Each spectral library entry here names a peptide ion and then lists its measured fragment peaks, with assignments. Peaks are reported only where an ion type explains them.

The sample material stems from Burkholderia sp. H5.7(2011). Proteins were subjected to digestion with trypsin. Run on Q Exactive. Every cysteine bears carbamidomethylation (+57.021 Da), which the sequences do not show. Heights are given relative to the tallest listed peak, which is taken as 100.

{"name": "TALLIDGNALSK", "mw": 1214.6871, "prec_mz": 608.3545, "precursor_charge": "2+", "msms": [[1043.6136, 8, "y10"], [930.5272, 26, "y9"], [817.4427, 51, "y8"], [704.3586, 43, "y7"], [589.3289, 20, "y6"], [532.3115, 3, "y5"], [399.2617, 11, "b4"], [381.2505, 3, "b4-H2O"], [371.2664, 6, "a4"], [358.1340, 9, "internal DGNA"], [347.2288, 6, "y3"], [287.0988, 4, "internal DGN"], [286.1764, 58, "b3"], [268.1656, 5, "b3-H2O"], [234.1454, 9, "y2"], [227.1759, 19, "internal LL"], [201.1237, 6, "internal LS"], [199.1808, 35, "internal LL-CO"], [185.1287, 8, "internal AL"], [183.1130, 3, "internal LS-H2O"], [173.1280, 6, "internal LS-CO"], [173.0925, 56, "b2"], [157.1337, 5, "internal AL-CO"], [147.1133, 10, "y1"], [145.0973, 25, "a2"], [130.0867, 5, "y1-NH3"], [129.1027, 20, "y1-H2O"], [86.0971, 100, "L/I immonium"], [84.0815, 11, "K-NH3 immonium"]]}
Conf.: high

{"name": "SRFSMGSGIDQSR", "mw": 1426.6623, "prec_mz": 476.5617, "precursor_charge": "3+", "msms": [[819.3890, 7, "y8"], [810.3551, 42, "b8"], [801.3812, 3, "y8-H2O"], [792.3453, 11, "b8-H2O"], [782.3593, 14, "a8"], [762.3690, 6, "y7"], [753.3361, 7, "b7"], [744.3625, 1, "y7-H2O"], [735.3289, 2, "b7-H2O"], [675.3417, 21, "y6"], [666.3026, 18, "b6"], [638.3033, 6, "a6"], [618.3200, 14, "y5"], [609.2806, 9, "b5"], [581.2874, 7, "a5"], [505.2357, 100, "y4"], [488.2091, 6, "y4-NH3"], [487.2253, 3, "y4-H2O"], [478.2408, 14, "b4"], [460.2312, 3, "b4-H2O"], [450.2430, 3, "a4"], [401.1937, 1, "y8-H2O++"], [396.6746, 5, "b8-H2O++"], [390.2086, 36, "y3"], [373.1819, 8, "y3-NH3"], [372.1982, 3, "y3-H2O"], [262.1500, 10, "y2"], [253.1209, 1, "y4++"], [245.1250, 3, "y2-NH3"], [244.6090, 1, "y4-NH3++"], [244.1410, 4, "b2"], [244.0944, 4, "internal DQ"], [229.1178, 1, "internal ID"], [227.1133, 4, "b2-NH3"], [175.1193, 10, "y1"], [171.1128, 4, "internal GI"], [158.0922, 3, "y1-NH3"], [145.0609, 4, "internal GS"], [143.1179, 16, "internal GI-CO"], [120.0810, 7, "F immonium"], [104.0531, 13, "M immonium"]]}
Conf.: high